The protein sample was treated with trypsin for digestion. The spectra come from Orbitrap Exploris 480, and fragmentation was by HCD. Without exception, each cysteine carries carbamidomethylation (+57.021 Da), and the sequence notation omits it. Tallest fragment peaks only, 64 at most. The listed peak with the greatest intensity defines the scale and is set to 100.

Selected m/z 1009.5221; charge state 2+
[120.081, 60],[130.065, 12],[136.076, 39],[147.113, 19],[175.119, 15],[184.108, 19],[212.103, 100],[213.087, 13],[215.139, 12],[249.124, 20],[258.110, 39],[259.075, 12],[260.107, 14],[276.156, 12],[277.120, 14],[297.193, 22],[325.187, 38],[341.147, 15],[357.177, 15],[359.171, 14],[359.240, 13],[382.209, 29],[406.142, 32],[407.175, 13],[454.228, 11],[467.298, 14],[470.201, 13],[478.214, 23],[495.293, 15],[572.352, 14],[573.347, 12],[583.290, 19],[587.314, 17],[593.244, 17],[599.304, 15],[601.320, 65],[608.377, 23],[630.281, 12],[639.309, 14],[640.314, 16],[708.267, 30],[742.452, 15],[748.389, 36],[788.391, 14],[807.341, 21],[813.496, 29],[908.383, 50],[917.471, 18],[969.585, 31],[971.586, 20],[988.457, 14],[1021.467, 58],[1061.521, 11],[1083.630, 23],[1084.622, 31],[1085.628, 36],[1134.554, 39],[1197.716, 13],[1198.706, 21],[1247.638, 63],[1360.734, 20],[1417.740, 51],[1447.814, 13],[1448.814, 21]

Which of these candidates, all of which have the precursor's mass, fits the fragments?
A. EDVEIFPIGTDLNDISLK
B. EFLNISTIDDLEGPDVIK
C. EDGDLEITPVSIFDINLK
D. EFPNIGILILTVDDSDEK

D

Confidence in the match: 0.99
Peak assignments:
120.081,Imm-F
147.113,y1
249.124,a2
276.156,y2
277.120,b2
325.187,PNI internal
359.171,FPN internal
382.209,PNIG internal
470.201,b4-H2O
478.214,y4
495.293,PNIGI internal
583.290,b5-H2O
593.244,y5
608.377,PNIGIL internal
640.314,b6-H2O
708.267,y6
807.341,y7
908.383,y8
1021.467,y9
1134.554,y10
1247.638,y11
1360.734,y12
1417.740,y13